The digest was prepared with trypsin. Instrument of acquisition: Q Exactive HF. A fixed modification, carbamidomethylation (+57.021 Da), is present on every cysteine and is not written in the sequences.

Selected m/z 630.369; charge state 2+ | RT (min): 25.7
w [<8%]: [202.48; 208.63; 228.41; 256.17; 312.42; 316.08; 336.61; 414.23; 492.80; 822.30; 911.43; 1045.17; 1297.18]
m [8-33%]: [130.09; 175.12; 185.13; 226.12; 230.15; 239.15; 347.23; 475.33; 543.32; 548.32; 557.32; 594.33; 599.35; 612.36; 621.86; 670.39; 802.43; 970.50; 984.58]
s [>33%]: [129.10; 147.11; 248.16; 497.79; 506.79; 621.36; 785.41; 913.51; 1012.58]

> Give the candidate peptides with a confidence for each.
VRTELADKVTK - almost certain

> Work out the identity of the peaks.
147.11 y1+ | 248.16 y2+ | 347.23 y3+ | 475.33 y4+ | 256.17 b2+ | 599.35 b5+ | 670.39 b6+ | 785.41 b7+ | 913.51 b8+ | 1012.58 b9+ | 506.79 b9++ | 557.32 b10++ | 129.10 y1-H2O+ | 130.09 y1-NH3+ | 230.15 y2-H2O+ | 239.15 b2-NH3+ | 497.79 b9-H2O++ | 548.32 b10-H2O++ | 984.58 a9+ | 621.36 precursor-H2O++ | 621.86 precursor-NH3++ | 185.13 internal-LA